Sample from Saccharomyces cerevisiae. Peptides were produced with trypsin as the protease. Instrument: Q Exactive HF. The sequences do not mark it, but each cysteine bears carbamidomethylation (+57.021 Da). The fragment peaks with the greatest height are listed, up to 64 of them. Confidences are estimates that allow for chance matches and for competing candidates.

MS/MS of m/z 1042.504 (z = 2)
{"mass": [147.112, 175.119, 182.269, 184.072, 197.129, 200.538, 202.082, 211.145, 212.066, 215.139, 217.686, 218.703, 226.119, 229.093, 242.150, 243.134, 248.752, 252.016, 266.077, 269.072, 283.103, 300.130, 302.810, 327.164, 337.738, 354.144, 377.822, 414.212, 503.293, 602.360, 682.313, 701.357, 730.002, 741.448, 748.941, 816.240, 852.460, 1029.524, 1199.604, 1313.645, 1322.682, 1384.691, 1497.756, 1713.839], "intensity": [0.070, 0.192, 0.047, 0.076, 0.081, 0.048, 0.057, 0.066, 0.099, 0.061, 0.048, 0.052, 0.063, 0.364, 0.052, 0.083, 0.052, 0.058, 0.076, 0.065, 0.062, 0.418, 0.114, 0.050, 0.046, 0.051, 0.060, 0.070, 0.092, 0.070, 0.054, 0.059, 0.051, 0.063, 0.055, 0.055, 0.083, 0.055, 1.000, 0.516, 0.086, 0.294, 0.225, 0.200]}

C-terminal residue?
R, that is, arginine.

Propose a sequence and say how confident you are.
{"NNAASELANPYSSYVSQIR": "confident"}

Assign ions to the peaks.
y1 175.119
b2-17 212.066
EL-28 internal 215.139
b2 229.093
QI internal 242.150
EL internal 243.134
b3-17 283.103
b3 300.130
b4-17 354.144
y4 503.293
y5 602.360
b7-18 682.313
y7 852.460
y10 1199.604
y11 1313.645
y12 1384.691
y13 1497.756
y15 1713.839

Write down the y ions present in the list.
y1, y4, y5, y7, y10, y11, y12, y13 and y15.